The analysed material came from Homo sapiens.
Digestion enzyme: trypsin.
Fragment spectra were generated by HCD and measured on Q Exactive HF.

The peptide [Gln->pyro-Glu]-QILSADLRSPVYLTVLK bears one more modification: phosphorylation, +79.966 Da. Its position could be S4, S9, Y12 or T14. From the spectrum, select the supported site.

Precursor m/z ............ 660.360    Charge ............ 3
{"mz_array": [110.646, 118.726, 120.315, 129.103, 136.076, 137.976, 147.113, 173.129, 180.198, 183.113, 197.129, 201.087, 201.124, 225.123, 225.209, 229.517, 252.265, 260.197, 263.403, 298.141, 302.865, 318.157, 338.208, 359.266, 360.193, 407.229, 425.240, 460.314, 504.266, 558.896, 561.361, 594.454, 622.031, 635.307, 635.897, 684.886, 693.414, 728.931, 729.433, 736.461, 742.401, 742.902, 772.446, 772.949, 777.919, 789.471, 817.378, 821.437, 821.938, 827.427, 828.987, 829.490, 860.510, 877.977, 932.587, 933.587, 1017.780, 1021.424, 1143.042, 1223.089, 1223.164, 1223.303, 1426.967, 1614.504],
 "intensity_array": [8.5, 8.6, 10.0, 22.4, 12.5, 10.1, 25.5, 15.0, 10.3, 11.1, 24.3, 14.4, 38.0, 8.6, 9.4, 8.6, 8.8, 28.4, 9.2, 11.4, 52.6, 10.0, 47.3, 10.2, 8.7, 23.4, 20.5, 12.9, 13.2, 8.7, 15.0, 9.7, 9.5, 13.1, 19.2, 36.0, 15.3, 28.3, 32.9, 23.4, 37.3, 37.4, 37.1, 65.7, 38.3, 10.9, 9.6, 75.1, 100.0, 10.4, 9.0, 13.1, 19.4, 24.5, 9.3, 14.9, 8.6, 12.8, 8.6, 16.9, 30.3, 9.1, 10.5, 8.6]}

Take y6 at 736.461 and y8 at 932.587: this evidence fits S9 and not Y12. There is a fit between y11++ at 684.886, y12++ at 742.401 and y13++ at 777.919 and S9, and none between y11++ at 684.886, y12++ at 742.401 and y13++ at 777.919 and S4. There is a fit between y4 at 460.314, y6 at 736.461 and y8 at 932.587 and S9, and none between y4 at 460.314, y6 at 736.461 and y8 at 932.587 and T14. Site assignment: S9 ([Gln->pyro-Glu]-QILSADLRS[Phospho]PVYLTVLK).

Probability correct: 99%
Ions assigned:
147.113 → y1
260.197 → y2
359.266 → y3
460.314 → y4
736.461 → y6
932.587 → y8
684.886 → y11++
742.401 → y12++
777.919 → y13++
821.437 → y14++
877.977 → y15++
225.123 → b2
338.208 → b3
425.240 → b4
129.103 → y1-H2O
635.897 → y11-H3PO4++
693.414 → y12-H3PO4++
728.931 → y13-H3PO4++
772.446 → y14-H3PO4++
828.987 → y15-H3PO4++
407.229 → b4-H2O
197.129 → a2
173.129 → internal-LS-CO
183.113 → internal-LS-H2O
201.124 → internal-LS
360.193 → internal-PVY
136.076 → Y immonium
729.433 → y13-H3PO4++ iso1
742.902 → y12++ iso1
772.949 → y14-H3PO4++ iso1
821.938 → y14++ iso1
829.490 → y15-H3PO4++ iso1